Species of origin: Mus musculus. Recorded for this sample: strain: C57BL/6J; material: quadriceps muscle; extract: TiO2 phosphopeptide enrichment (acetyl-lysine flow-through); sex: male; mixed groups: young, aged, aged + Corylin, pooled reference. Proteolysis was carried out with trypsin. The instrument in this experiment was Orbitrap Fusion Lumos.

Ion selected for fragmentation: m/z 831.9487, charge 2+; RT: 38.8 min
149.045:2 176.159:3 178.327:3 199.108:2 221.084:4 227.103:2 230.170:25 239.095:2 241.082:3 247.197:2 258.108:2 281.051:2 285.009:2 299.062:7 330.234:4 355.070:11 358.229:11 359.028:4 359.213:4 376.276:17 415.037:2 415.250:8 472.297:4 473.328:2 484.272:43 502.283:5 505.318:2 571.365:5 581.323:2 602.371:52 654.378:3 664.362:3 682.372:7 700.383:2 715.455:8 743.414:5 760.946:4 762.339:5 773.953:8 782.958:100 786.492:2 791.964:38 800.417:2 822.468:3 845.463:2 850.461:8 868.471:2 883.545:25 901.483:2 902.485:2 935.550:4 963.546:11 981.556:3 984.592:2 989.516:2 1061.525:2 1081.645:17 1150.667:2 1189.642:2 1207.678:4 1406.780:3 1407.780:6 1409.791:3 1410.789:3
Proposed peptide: (tmt)-QGS(ph)PTPALPEK(tmt)
Confidence: 99%
Modified residues: a TMT 6/10/11-plex tag on the N-terminus, phosphorylation on S3 and a TMT 6/10/11-plex tag on K11
Theoretical neutral mass: 1661.8795 Da
Precursor error: +2.0 ppm
Explained intensity: 68%
Ion assignments: y1 (376.276) | y2 (505.318) | y3 (602.371) | y4 (715.455) | y5 (786.492) | y6 (883.545) | y7 (984.592) | y8 (1081.645) | b1 (358.229) | b2 (415.250) | b8 (1061.525) | y9-H3PO4 (1150.667) | y10-H3PO4 (1207.678) | b3-H3PO4 (484.272) | b4-H3PO4 (581.323) | b5-H3PO4 (682.372) | b5-H2O (762.339) | b7-H3PO4 (850.461) | b8-H3PO4 (963.546) | b10-H3PO4 (1189.642) | a1 (330.234) | p-H3PO4^2 (782.958) | int PT (199.108) | int PE (227.103) | cleaved tag (230.170)